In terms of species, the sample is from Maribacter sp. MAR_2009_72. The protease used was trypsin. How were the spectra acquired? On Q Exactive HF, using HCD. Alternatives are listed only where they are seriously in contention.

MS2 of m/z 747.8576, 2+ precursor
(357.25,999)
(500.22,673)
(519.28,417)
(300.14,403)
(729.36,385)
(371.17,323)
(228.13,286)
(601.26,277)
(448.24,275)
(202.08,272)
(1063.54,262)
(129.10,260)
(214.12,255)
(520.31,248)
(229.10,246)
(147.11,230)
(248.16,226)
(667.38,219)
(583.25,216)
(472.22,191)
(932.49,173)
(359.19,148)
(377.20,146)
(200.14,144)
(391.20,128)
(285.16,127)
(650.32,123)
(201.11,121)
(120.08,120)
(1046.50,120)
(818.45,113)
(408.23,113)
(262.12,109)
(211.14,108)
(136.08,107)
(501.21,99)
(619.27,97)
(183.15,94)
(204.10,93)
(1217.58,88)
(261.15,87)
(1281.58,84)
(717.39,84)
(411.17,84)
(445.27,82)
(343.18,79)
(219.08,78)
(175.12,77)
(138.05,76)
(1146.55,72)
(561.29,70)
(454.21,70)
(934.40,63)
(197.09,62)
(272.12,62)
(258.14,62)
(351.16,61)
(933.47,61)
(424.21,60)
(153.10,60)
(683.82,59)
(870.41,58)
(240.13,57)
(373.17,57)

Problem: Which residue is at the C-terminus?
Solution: Alanine, symbol A.

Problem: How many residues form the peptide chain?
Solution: 13 residues in total.

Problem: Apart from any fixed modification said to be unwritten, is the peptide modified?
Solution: Yes; oxidation on M4.

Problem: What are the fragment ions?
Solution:
204.10: y2 +NA
351.16: y3 +F
561.29: y5 +PI
717.39: y6 +R
818.45: y7 +T
932.49: y8 +N
1063.54: y9 +M
1281.58: y11 +AM[+15.9949]
214.12: b2 +VN
285.16: b3 +A
934.40: b8
1046.50: y9-NH3
197.09: b2-NH3
120.08: imm. F

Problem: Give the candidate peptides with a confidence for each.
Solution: VNAM[+15.9949]MNTRPIFNA [90%]

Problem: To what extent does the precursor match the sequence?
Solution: The error is -7.5 ppm, given a calculated m/z of 747.8632.

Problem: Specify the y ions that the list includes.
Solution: y2, y3, y5, y6, y7, y8, y9 and y11.